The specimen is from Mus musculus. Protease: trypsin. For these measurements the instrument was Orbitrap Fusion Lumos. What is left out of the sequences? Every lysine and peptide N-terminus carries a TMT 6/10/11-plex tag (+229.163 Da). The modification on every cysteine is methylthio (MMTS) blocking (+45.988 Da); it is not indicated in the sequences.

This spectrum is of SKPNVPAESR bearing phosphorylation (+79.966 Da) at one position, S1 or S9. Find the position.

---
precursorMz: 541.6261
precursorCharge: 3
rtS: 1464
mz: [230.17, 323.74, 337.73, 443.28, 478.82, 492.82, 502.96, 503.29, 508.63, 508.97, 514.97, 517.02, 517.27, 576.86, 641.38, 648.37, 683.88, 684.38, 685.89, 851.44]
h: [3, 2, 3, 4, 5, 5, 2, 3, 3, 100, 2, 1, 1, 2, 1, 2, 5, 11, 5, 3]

The peptide is SKPNVPAES[+79.9663]R, with the modification on S9. What is seen for b2^2 at 337.73, b4^2 at 443.28 and b5^2 at 492.82 fits S9 and does not fit S1.

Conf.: almost certain
Ions assigned:
mz,ion
508.97,prec-H3PO4^3
492.82,b5^2
443.28,b4^2
851.44,y8-H3PO4
230.17,whole tag
337.73,b2^2
576.86,b7^2
641.38,b8^2